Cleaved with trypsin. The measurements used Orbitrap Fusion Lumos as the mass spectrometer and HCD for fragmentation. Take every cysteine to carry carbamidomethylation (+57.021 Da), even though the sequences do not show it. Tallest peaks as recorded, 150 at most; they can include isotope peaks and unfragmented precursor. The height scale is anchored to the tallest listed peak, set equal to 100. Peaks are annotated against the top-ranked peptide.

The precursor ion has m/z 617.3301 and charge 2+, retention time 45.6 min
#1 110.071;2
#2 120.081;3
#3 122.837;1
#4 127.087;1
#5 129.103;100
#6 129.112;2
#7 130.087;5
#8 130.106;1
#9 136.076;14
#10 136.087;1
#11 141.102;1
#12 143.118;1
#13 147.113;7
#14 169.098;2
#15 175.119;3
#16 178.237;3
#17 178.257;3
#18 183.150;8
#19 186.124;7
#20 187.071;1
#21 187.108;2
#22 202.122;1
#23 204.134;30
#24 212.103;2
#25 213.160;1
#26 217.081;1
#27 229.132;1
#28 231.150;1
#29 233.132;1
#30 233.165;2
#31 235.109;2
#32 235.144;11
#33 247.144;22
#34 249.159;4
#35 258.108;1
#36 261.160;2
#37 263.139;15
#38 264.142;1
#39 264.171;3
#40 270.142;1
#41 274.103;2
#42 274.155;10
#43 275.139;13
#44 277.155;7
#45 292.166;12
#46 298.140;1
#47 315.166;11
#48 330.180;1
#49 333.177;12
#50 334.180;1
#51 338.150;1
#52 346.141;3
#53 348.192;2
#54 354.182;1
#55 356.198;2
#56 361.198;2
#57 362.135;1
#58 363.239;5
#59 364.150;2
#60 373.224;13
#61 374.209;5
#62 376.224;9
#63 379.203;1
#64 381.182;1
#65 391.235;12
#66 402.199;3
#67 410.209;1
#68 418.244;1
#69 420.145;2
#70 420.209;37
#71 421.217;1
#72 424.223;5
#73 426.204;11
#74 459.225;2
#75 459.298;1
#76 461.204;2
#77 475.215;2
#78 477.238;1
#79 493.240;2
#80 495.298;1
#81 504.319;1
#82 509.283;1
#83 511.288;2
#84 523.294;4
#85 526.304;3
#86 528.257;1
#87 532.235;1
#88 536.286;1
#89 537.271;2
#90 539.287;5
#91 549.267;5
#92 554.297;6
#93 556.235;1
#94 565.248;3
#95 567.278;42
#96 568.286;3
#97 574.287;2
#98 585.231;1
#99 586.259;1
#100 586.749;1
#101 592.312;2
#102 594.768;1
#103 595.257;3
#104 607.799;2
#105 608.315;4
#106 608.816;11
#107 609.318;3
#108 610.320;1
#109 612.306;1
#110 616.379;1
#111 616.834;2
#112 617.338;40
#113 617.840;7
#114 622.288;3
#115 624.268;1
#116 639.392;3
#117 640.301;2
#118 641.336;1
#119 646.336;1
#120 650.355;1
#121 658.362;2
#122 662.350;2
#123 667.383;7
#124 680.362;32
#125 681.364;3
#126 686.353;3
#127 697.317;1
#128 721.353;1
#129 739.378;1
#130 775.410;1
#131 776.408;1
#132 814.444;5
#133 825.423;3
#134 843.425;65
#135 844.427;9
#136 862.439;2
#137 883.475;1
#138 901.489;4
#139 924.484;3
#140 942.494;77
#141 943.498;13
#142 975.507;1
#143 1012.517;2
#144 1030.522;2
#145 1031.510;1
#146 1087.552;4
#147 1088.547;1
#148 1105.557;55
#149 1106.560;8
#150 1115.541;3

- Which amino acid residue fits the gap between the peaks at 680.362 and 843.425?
  Gap 163.063: tyrosine (Y), residue mass 163.063.

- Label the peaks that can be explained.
    120.081 Imm-F
  129.103 y1-H2O
  130.087 y1-NH3
  130.106 y1-H2O 13C
  136.076 Imm-Y
  147.113 y1
  186.124 y2-H2O
  187.071 int. EG
  187.108 y2-NH3
  204.134 y2
  217.081 int. SE
  233.165 int. LF-CO
  235.109 int. FS
  235.144 int. YV-CO
  249.159 int. YL-CO
  261.160 int. LF
  263.139 int. YV
  264.142 int. YV 13C
  264.171 a2
  274.103 int. SEG
  274.155 b2-H2O
  275.139 b2-NH3
  277.155 int. YL
  292.166 b2
  315.166 y3-H2O
  330.180 int. LFS-H2O
  333.177 y3
  334.180 y3 13C
  346.141 int. FSE-H2O
  348.192 int. LFS
  363.239 a3
  364.150 int. FSE
  373.224 b3-H2O
  374.209 b3-NH3
  376.224 int. VYL
  391.235 b3
  402.199 y4-H2O
  420.209 y4
  421.217 y4 13C
  424.223 int. YLF
  426.204 int. YVY
  477.238 int. LFSE
  523.294 int. VYLF
  526.304 a4
  536.286 b4-H2O
  537.271 b4-NH3
  539.287 int. YVYL
  549.267 y5-H2O
  554.297 b4
  567.278 y5
  568.286 y5 13C
  608.816 precursor-NH3^2
  609.318 precursor-NH3^2 13C
  639.392 a5
  650.355 b5-NH3
  662.350 y6-H2O
  667.383 b5
  680.362 y6
  681.364 y6 13C
  814.444 b6
  843.425 y7
  844.427 y7 13C
  883.475 b7-H2O
  901.489 b7
  924.484 y8-H2O
  942.494 y8
  943.498 y8 13C
  1012.517 b8-H2O
  1030.522 b8
  1087.552 b9
  1088.547 b9 13C
  1105.557 y9
  1106.560 y9 13C

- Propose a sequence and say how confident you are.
  KYVYLFSEGK
Estimated confidence: 0.99

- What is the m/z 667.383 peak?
  That peak, m/z 667.383, is b5: the first 5 residues (KYVYL), charge 1+.